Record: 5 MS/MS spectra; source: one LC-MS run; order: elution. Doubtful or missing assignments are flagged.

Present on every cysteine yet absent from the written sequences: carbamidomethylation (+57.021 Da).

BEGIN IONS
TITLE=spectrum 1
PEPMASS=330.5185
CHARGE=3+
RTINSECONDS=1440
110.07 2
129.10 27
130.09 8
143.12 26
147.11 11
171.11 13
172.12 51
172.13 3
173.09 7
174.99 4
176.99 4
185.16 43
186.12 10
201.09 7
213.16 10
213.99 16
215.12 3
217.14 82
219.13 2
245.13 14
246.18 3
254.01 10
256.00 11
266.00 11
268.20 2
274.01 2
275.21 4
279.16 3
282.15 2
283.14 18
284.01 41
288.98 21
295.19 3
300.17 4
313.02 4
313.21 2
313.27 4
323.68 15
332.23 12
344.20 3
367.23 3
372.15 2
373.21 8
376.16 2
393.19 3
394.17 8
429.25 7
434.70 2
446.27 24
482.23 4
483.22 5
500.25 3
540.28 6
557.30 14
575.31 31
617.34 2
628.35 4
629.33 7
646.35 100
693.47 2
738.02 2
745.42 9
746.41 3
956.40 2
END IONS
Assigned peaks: 147.11 y1 +K | 275.21 y2 +K | 332.23 y3 +G | 446.27 y4 +N | 575.31 y5 +E | 646.35 y6 +A | 323.68 y6++ | 745.42 y7 +V | 373.21 y7++ | 245.13 b2 +ML | 344.20 b3 +V | 129.10 y1-H2O | 130.09 y1-NH3 | 429.25 y4-NH3 | 215.12 y4-NH3++ | 557.30 y5-H2O | 279.16 y5-H2O++ | 217.14 a2 | 143.12 int(VA-CO) | 171.11 int(VA) | 173.09 int(AE-CO) | 185.16 int(LV-CO) | 186.12 int(GK) | 201.09 int(AE) | 213.16 int(LV) | 300.17 int(NGK) | 372.15 int(AENG)
Match: MLVAENGKK - near certain, 99%
Mods: none; Matched intensity: 64%; Species: Homo sapiens; Observed mass: 988.534 Da

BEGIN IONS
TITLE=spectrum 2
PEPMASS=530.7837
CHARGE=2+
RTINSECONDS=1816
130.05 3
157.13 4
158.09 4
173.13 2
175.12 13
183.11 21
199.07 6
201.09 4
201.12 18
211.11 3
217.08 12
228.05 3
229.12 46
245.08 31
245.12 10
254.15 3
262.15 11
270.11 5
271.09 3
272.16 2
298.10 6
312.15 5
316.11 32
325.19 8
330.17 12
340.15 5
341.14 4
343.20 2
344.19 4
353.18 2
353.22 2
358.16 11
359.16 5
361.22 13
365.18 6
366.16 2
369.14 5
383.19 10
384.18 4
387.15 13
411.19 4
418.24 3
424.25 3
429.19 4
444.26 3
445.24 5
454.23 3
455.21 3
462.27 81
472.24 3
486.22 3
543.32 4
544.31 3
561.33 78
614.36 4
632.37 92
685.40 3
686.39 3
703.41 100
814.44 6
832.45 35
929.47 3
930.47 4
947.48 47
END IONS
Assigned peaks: 175.12 y1 +R | 262.15 y2 +S | 361.22 y3 +V | 462.27 y4 +T | 561.33 y5 +V | 632.37 y6 +A | 703.41 y7 +A | 832.45 y8 +E | 947.48 y9 +N[Deamidated] | 229.12 b2 +LN[Deamidated] | 358.16 b3 +E | 429.19 b4 +A | 158.09 y1-NH3 | 245.12 y2-NH3 | 344.19 y3-NH3 | 444.26 y4-H2O | 445.24 y4-NH3 | 543.32 y5-H2O | 614.36 y6-H2O | 685.40 y7-H2O | 343.20 y7-H2O++ | 814.44 y8-H2O | 929.47 y9-H2O | 211.11 b2-H2O | 340.15 b3-H2O | 411.19 b4-H2O | 201.12 a2 | 330.17 a3 | 201.09 int(EA) | 217.08 int(N[Deamidated]E-CO) | 245.08 int(N[Deamidated]E) | 254.15 int(AVT-H2O) | 272.16 int(AVT) | 298.10 int(N[Deamidated]EA-H2O) | 316.11 int(N[Deamidated]EA) | 387.15 int(N[Deamidated]EAA)
Match: LN[Deamidated]EAAVTVSR - near certain, 99%
Mods: deamidation on N2; Matched intensity: 85%; Species: Homo sapiens; Observed mass: 1059.553 Da

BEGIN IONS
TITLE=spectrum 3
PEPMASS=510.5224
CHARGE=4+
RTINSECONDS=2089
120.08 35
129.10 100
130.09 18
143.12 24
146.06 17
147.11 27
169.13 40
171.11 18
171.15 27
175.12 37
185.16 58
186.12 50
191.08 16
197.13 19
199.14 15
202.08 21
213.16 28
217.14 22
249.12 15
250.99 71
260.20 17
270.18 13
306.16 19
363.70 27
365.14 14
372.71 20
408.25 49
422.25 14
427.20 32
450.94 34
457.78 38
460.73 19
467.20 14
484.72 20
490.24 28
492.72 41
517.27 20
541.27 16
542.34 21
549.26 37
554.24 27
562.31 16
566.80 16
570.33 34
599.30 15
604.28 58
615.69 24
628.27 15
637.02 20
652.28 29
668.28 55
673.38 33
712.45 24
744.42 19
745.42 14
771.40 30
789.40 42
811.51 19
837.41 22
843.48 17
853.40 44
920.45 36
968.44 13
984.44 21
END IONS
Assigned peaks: 175.12 y1 +R | 306.16 y2 +M | 554.24 y4 +TM[Oxidation] | 668.28 y5 +N | 853.40 y7 +GK | 427.20 y7++ | 984.44 y8 +M | 492.72 y8++ | 549.26 y9++ +L | 673.38 b6 | 744.42 b7 +A | 372.71 b7++ | 843.48 b8 +V | 422.25 b8++ | 490.24 y4-CH4SO | 604.28 y5-CH4SO | 789.40 y7-CH4SO | 920.45 y8-CH4SO | 460.73 y8-CH4SO++ | 517.27 y9-CH4SO++ | 363.70 b7-H2O++ | 191.08 a2 | 270.18 int(AVV)
Match: MSLRGKAVVLMGKNTM[Oxidation]MR - likely, 70%; alternatively MSLRGKAVVLMGKNTMM[Oxidation]R - long shot, 30%
Too few site-determining ions to place the modification firmly.
Species: Homo sapiens; Observed mass: 2038.060 Da

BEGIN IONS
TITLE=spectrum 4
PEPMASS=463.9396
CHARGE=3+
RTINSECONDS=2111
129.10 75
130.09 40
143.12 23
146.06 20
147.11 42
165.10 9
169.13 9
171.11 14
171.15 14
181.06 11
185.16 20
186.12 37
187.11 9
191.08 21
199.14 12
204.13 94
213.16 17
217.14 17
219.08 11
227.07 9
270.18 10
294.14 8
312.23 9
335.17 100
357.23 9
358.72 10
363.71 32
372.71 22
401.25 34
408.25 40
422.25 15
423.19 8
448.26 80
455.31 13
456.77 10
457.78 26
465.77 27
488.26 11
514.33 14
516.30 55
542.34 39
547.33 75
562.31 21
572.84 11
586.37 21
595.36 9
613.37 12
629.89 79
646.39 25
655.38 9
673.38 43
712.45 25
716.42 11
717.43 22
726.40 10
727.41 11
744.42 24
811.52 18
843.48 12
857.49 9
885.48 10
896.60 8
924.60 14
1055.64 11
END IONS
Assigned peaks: 147.11 y1 +K | 204.13 y2 +G | 335.17 y3 +M | 448.26 y4 +L | 547.33 y5 +V | 646.39 y6 +V | 717.43 y7 +A | 586.37 y11++ | 629.89 y12++ +S | 219.08 b2 +MS | 488.26 b4 +LR | 673.38 b6 +GK | 744.42 b7 +A | 372.71 b7++ | 843.48 b8 +V | 422.25 b8++ | 1055.64 b10 +VL | 129.10 y1-H2O | 130.09 y1-NH3 | 186.12 y2-H2O | 187.11 y2-NH3 | 726.40 b7-H2O | 363.71 b7-H2O++ | 191.08 a2 | 716.42 a7 | 143.12 int(AV-CO) | 171.11 int(AV) | 171.15 int(VV-CO) | 185.16 int(VL-CO) | 199.14 int(VV) | 213.16 int(VL) | 270.18 int(AVV) | 312.23 int(VVL) | 357.23 int(SLR) | 455.31 int(LRGK)
Match: MSLRGKAVVLMGK - near certain, 99%
Mods: none; Matched intensity: 68%; Species: Homo sapiens; Observed mass: 1388.797 Da

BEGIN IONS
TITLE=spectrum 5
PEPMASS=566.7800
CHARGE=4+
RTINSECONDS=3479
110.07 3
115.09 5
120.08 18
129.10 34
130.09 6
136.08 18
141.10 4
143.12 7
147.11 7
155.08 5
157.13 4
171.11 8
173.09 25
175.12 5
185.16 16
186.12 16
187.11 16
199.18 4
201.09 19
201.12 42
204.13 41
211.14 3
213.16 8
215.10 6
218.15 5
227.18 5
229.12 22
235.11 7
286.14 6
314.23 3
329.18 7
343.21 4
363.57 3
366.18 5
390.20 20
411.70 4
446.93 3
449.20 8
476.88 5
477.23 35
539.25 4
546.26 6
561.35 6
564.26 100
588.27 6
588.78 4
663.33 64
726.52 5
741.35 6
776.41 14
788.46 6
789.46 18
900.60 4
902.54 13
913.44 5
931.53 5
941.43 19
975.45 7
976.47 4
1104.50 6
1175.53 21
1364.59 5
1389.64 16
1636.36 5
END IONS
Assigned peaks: 147.11 y1 +K | 204.13 y2 +G | 390.20 y4 +GE | 477.23 y5 +S | 564.26 y6 +S | 663.33 y7 +V | 776.41 y8 +L | 201.09 b2 +AE | 941.43 b8 | 1104.50 b9 +Y | 1175.53 b10 +A | 588.27 b10++ | 1389.64 b12 +VD | 129.10 y1-H2O | 130.09 y1-NH3 | 186.12 y2-H2O | 187.11 y2-NH3 | 173.09 a2 | 913.44 a8 | 143.12 int(AV-CO) | 171.11 int(AV) | 185.16 int(VL-CO) | 201.12 int(EV-CO) | 213.16 int(VL) | 215.10 int(VD) | 229.12 int(EV) | 235.11 int(YA) | 286.14 int(AVD) | 366.18 int(EVH) | 449.20 int(YAVD) | 110.07 immonium H | 120.08 immonium F | 136.08 immonium Y
Match: AEFEVHEVYAVDVLVSSGEGK - near certain, 99%
Mods: none; Matched intensity: 79%; Species: Homo sapiens; Observed mass: 2263.091 Da

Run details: The sample material stems from Homo sapiens. Protease for the digest: trypsin. The peptide ions were fragmented by HCD.